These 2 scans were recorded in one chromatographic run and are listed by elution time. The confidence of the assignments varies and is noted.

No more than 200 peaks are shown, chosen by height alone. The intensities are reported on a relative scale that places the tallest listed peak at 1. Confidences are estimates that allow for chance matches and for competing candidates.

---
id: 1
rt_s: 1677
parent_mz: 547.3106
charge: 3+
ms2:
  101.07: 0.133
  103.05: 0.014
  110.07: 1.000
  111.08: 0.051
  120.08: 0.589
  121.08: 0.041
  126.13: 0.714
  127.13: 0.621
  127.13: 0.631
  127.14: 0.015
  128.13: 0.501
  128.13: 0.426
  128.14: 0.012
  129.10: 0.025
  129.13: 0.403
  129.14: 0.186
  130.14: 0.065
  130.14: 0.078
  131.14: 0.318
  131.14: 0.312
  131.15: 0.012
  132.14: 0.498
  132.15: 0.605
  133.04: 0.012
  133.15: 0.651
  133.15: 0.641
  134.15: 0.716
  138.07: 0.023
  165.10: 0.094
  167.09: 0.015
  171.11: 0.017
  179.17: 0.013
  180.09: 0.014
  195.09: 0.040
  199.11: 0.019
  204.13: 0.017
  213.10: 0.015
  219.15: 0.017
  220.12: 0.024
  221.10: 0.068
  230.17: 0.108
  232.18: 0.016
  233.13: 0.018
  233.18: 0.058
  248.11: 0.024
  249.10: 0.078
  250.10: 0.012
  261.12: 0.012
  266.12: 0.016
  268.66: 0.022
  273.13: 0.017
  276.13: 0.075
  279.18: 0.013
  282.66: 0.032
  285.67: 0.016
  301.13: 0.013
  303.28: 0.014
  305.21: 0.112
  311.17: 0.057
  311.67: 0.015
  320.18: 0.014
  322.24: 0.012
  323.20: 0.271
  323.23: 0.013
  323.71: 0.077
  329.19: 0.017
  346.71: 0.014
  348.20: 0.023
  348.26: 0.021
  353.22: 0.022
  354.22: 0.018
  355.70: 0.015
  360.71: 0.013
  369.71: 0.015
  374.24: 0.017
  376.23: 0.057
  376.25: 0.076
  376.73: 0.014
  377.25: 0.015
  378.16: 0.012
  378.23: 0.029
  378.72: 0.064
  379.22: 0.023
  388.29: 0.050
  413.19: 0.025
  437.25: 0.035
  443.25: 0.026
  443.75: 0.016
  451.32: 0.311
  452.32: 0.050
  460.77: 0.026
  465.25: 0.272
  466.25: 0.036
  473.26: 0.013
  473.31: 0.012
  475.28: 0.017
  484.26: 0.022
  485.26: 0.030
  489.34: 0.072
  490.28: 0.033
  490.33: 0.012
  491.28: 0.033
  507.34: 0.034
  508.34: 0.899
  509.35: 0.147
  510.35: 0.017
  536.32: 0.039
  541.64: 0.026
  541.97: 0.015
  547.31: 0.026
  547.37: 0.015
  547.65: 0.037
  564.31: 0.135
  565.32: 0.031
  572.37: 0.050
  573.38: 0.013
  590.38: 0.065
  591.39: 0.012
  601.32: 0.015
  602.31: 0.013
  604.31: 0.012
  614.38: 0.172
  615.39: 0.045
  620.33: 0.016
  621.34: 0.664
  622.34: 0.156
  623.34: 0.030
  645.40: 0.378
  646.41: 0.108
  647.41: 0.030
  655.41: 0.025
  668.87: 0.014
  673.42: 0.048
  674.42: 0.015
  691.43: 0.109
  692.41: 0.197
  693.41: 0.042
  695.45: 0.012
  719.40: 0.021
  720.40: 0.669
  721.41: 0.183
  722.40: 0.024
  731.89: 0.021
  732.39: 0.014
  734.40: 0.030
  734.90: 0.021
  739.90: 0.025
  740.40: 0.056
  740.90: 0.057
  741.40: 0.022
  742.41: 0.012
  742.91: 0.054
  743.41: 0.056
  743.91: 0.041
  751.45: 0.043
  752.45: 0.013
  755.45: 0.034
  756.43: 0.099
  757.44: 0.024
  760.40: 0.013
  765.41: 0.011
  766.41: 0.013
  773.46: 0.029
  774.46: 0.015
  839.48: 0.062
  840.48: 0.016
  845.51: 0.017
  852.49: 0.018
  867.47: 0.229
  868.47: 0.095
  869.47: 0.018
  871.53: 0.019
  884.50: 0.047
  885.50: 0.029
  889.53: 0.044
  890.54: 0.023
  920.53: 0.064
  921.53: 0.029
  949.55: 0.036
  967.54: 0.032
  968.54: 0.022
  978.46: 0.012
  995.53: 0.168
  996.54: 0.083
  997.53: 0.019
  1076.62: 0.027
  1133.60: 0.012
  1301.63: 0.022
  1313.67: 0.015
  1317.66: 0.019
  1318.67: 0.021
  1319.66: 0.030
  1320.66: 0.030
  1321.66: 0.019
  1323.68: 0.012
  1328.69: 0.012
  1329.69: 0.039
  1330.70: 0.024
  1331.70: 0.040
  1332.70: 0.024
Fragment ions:
y1 +K(tmtpro) 451.32
y2 +G 508.34
y3 +H 645.40
y3++ 323.20
y4 +Q 773.46
y5 +F 920.53
y5++ 460.77
y7 +GV 1076.62
b1 +(tmtpro)-C(cam) 465.25
b2 +V 564.31
b3 +G 621.34
b4 +V 720.40
b5 +F 867.47
b6 +Q 995.53
y2-H2O 490.33
y4-H2O 755.45
y4-NH3 756.43
y4-NH3++ 378.72
a1 437.25
a2 536.32
a4 692.41
a5 839.48
a6 967.54
parent-NH3+++ 541.64
parent+++ 547.31
int. HG-CO 167.09
int. HG 195.09
int. QH 266.12
int. FQ 276.13
int. FQH 413.19
immonium Q 101.07
immonium H 110.07
immonium F 120.08
immonium C(cam) 133.04
cleaved tag 305.21
reporter 126.13
reporter 127.13
reporter 127.13
reporter 127.14
reporter 128.13
reporter 128.13
reporter 128.14
reporter 129.13
reporter 129.14
reporter 130.14
reporter 130.14
reporter 131.14
reporter 131.14
reporter 131.15
reporter 132.14
reporter 132.15
reporter 133.15
reporter 133.15
reporter 134.15
immonium H iso1 111.08
immonium F iso1 121.08
y3++ iso1 323.71
y4-NH3++ iso1 379.22
y1 iso1 452.32
b1 iso1 466.25
y2 iso1 509.35
y2 iso2 510.35
parent-NH3+++ iso1 541.97
parent+++ iso1 547.65
b2 iso1 565.32
b3 iso1 622.34
y3 iso1 646.41
y3 iso2 647.41
a4 iso1 693.41
b4 iso1 721.41
y4-NH3 iso1 757.44
y4 iso1 774.46
a5 iso1 840.48
b5 iso1 868.47
b5 iso2 869.47
y5 iso1 921.53
a6 iso1 968.54
b6 iso1 996.54
b6 iso2 997.53
Leading candidate: (tmtpro)-C(cam)VGVFQHGK(tmtpro)
Match probability: 90%
Share of listed intensity explained: 82%
Residues the ladder does not order: none

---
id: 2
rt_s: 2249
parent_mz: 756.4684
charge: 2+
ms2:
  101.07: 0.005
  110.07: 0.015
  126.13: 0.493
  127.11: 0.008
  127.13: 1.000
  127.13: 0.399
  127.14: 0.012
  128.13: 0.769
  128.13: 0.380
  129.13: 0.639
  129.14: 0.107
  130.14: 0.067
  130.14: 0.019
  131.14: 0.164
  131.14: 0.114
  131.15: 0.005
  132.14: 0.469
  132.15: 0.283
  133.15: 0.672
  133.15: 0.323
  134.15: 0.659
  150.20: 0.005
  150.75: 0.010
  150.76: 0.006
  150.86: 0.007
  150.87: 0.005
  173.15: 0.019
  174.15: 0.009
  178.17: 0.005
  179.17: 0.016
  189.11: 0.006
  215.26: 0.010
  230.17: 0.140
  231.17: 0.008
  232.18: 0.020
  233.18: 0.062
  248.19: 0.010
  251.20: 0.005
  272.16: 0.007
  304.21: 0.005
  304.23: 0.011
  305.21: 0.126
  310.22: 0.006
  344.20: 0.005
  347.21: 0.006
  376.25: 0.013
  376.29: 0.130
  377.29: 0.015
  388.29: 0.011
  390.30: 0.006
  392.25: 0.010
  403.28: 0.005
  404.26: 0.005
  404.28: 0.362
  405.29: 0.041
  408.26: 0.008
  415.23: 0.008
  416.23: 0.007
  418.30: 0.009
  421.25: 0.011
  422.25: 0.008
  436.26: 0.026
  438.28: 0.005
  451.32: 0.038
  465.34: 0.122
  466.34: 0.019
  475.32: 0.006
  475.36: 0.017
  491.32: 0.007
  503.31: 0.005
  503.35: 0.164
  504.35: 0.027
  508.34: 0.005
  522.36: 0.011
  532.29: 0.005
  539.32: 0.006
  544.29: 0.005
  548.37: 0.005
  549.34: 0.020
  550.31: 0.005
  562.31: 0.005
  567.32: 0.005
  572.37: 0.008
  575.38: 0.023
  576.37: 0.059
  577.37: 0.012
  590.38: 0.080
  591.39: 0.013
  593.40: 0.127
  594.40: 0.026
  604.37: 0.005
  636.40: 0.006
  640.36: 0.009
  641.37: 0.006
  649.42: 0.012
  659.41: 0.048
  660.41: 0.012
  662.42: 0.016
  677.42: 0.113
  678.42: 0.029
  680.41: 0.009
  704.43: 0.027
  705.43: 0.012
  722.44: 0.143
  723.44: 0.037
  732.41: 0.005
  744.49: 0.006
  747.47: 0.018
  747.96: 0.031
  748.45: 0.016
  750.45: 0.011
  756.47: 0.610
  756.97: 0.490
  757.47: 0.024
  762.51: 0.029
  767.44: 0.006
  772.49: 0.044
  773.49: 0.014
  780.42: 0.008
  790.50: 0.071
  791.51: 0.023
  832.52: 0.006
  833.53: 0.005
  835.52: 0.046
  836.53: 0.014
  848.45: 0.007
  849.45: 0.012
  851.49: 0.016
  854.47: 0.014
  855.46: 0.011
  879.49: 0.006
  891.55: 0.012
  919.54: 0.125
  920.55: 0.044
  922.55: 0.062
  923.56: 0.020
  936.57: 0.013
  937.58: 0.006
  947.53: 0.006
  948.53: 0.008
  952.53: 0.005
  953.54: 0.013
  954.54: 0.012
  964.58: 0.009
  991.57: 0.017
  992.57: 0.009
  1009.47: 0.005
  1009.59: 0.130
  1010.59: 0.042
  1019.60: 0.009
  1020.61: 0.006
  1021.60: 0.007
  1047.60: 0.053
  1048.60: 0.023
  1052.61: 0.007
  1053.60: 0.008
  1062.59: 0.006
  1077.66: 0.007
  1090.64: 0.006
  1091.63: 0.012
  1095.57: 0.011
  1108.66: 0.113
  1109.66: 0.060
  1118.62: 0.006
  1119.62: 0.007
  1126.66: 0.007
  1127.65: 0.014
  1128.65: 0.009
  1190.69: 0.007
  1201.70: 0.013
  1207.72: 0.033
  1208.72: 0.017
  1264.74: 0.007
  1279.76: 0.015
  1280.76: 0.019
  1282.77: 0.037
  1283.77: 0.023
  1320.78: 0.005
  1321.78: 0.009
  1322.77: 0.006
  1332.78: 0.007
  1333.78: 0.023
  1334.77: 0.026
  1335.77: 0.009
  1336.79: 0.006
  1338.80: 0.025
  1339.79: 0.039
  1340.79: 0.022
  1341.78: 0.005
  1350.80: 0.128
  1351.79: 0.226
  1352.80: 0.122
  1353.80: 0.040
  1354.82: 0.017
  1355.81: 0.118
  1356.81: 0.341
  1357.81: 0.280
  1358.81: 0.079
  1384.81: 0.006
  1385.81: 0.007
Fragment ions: no ion series assigned
Leading candidate: not identified

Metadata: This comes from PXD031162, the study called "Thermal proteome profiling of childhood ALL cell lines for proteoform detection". Sampled organism(s): Homo sapiens. Recorded for this sample: material: cells; health: childhood B cell precursor acute lymphoblastic leukemia; extract: soluble protein after heat treatment; fraction: 57. Proteolysis was carried out with trypsin. Setup: Q Exactive HF, HCD.